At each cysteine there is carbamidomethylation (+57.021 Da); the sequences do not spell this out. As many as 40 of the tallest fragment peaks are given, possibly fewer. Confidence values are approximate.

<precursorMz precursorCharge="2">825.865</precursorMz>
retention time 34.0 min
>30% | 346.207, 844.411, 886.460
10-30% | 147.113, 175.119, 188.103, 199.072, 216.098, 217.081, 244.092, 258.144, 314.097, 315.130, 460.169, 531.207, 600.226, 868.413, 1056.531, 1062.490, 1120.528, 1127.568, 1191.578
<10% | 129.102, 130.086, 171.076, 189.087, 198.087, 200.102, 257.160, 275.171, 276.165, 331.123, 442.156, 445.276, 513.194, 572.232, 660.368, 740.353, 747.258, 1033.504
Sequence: NTDQ(deam)ASM(ox)PENTVAQK [leaning]; or N(deam)TDQASM(ox)PENTVAQK [doubtful]
The site of the modification is ambiguous.
Protein's organism: Mus musculus; Measured neutral mass: 1649.715 Da
Annotated peaks, assuming the first:
| m/z | ion |
|---|---|
| 147.113 | y1 |
| 275.171 | y2 |
| 346.207 | y3 |
| 445.276 | y4 |
| 660.368 | y6 |
| 886.460 | y8 |
| 1033.504 | y9 |
| 1120.528 | y10 |
| 1191.578 | y11 |
| 216.098 | b2 |
| 331.123 | b3 |
| 460.169 | b4 |
| 531.207 | b5 |
| 129.102 | y1-H2O |
| 130.086 | y1-NH3 |
| 257.160 | y2-H2O |
| 258.144 | y2-NH3 |
| 1056.531 | y10-CH4SO |
| 1127.568 | y11-CH4SO |
| 198.087 | b2-H2O |
| 199.072 | b2-NH3 |
| 314.097 | b3-NH3 |
| 442.156 | b4-H2O |
| 513.194 | b5-H2O |
| 600.226 | b6-H2O |
| 747.258 | b7-H2O |
| 188.103 | a2 |
| 189.087 | internal-TD-CO |
| 200.102 | internal-AQ |
| 217.081 | internal-TD |
| 244.092 | internal-EN |

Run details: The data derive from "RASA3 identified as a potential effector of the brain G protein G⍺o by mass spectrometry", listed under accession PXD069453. The sample under study is from Mus musculus. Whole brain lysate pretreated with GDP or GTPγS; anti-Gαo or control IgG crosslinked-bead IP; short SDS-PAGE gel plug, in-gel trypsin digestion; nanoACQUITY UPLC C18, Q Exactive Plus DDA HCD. Conditions of this sample: material: whole brain lysate immunoprecipitate; treatment: control IgG IP; extract: gel plug in-gel tryptic digest. The digesting enzyme was trypsin. Data acquired on Q Exactive Plus.